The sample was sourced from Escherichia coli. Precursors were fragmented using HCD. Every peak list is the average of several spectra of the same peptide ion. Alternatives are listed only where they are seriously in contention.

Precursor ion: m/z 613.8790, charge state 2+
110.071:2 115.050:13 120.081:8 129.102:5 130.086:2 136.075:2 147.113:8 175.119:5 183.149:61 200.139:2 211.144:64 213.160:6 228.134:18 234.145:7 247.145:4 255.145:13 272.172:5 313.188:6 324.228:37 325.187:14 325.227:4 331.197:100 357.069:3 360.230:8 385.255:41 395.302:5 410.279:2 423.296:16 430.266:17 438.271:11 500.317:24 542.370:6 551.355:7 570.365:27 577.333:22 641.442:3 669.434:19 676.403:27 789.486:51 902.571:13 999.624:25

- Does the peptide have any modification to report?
  Yes, report carbamylation on the N-terminus.

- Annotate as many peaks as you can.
  y_1 at 147.113 | y_2 at 234.145 | y_3 at 331.197 | y_4 at 430.266 | y_5 at 577.333 | y_6 at 676.403 | y_7 at 789.486 | y_8 at 902.571 | y_9 at 999.624 | y_9++ at 500.317 | b_1 at 115.050 | b_2 at 228.134 | b_3 at 325.187 | b_4 at 438.271 | b_5 at 551.355 | y_1-H2O at 129.102 | y_1-NH3 at 130.086 | y_3-H2O at 313.188 | a_2 at 200.139 | a_4 at 410.279 | int(LP-CO) at 183.149 | int(LP) at 211.144 | int(LV) at 213.160 | int(VF) at 247.145 | int(LPL) at 324.228 | int(LVF) at 360.230 | int(PLLV) at 423.296 | int(PLLVF) at 570.365 | int(PLLVFV) at 669.434 | imm. F at 120.081 | int(LPL) isotope at 325.227

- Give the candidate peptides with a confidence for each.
  (+43.01)-ALPLLVFVPSK
Reliability: almost certain, 99%

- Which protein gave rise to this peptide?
  HTH-type transcriptional regulator EbgR (ebgR, P06846), residues 309 to 319.

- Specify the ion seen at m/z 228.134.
  The signal at m/z 228.134 is annotated b_2: the first 2 residues (AL), charge 1+.